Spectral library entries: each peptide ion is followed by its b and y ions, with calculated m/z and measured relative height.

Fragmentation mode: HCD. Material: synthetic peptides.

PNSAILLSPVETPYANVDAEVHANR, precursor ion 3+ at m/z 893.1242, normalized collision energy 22
175.119 2 y1
212.103 14 b2
249.133 2 y4²⁺
289.162 4 y2
298.667 1 y5²⁺
299.135 12 b3
360.199 6 y3
363.188 1 y6²⁺
370.172 28 b4
398.707 4 y7²⁺
456.220 3 y8²⁺
483.256 48 b5
497.258 13 y4
505.754 2 y9²⁺
562.776 6 y10²⁺
596.340 49 b6
598.294 4 y11²⁺
709.424 51 b7
725.369 4 y6
728.352 30 y13²⁺
778.876 13 y14²⁺
796.456 39 b8
843.398 5 y15²⁺
911.433 19 y8
941.458 98 y17²⁺
984.974 100 y18²⁺
992.578 2 b10
1010.501 4 y9
1041.516 40 y19²⁺
1098.058 41 y20²⁺
1121.620 5 b11
1124.544 9 y10
1154.600 13 y21²⁺
1190.119 4 y22²⁺
1195.581 6 y11
1222.668 7 b12
1233.635 7 y23²⁺
1358.645 1 y12
1455.698 11 y13
1482.784 1 b14
1556.745 3 y14
1685.788 1 y15

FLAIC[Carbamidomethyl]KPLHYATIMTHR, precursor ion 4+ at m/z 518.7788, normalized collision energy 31
156.593 3 y2²⁺
175.119 40 y1
207.116 12 y3²⁺
261.160 96 b2
272.637 11 y4²⁺
312.178 20 y2
329.179 4 y5²⁺
332.197 40 b3
377.191 4 y9³⁺
379.703 9 y6²⁺
413.226 79 y3
415.221 7 y7²⁺
415.227 7 b10³⁺
445.281 5 b4
496.753 15 y8²⁺
540.805 5 b9²⁺
543.278 42 y13³⁺
544.266 100 y4
565.282 39 y9²⁺
580.973 31 y14³⁺
604.652 91 y15³⁺
605.312 49 b5
621.824 5 y10²⁺
622.336 10 b10²⁺
642.346 12 y16³⁺
657.350 44 y5
670.351 77 y11²⁺
708.379 13 b12²⁺
734.398 52 y12²⁺
758.398 78 y6
814.413 98 y13²⁺
829.435 79 y7
830.441 33 b14²⁺
870.955 16 y14²⁺
992.498 51 y8
1129.557 7 y9
1339.694 15 y11

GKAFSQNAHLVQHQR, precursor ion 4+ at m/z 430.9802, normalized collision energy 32
175.119 10 y1
186.124 26 b2
220.622 5 y3²⁺
257.161 8 b3
284.651 1 y4²⁺
303.178 16 y2
306.507 4 y7³⁺
330.186 2 y8³⁺
334.185 3 y5²⁺
368.200 1 y9³⁺
390.727 7 y6²⁺
404.229 4 b4
410.887 1 y10³⁺
439.897 6 y11³⁺
440.236 26 y3
459.257 26 y7²⁺
471.233 4 b9²⁺
488.920 8 y12³⁺
491.261 2 b5
494.775 11 y8²⁺
512.599 2 y13³⁺
527.775 4 b10²⁺
551.797 22 y9²⁺
568.295 21 y4
577.309 2 b11²⁺
615.826 9 y10²⁺
619.320 2 b6
641.339 2 b12²⁺
659.342 100 y11²⁺
667.363 24 y5
732.876 10 y12²⁺
733.363 9 b7
780.448 18 y6
917.506 8 y7
988.544 3 y8
1102.586 2 y9

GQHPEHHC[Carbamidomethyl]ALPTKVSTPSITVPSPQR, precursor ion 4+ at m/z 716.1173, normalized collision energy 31
175.119 2 y1
186.087 2 b2
200.619 1 y3²⁺
244.135 1 y4²⁺
292.661 19 y5²⁺
323.146 9 b3
342.195 2 y6²⁺
400.230 7 y3
412.183 2 b7²⁺
487.262 5 y4
492.199 4 b8²⁺
527.717 9 b9²⁺
531.597 1 b14³⁺
541.304 2 y10²⁺
549.242 2 b5
584.315 100 y5
594.290 1 b16³⁺
626.641 1 b17³⁺
632.786 1 b11²⁺
655.651 2 b18³⁺
683.383 8 y6
686.300 3 b6
693.346 2 b19³⁺
727.029 3 b20³⁺
747.357 3 b13²⁺
760.051 1 b21³⁺
784.431 16 y7
796.891 3 b14²⁺
823.359 2 b7
840.407 1 b15²⁺
847.108 1 y23³⁺
847.975 1 y16²⁺
890.931 4 b16²⁺
892.794 1 y24³⁺
897.515 2 y8
982.973 3 b18²⁺
984.547 3 y9
1020.051 1 y19²⁺
1039.516 2 b19²⁺
1090.039 3 b20²⁺
1139.573 1 b21²⁺
1167.511 5 b10
1182.648 1 y11
1269.680 1 y12
1368.748 1 y13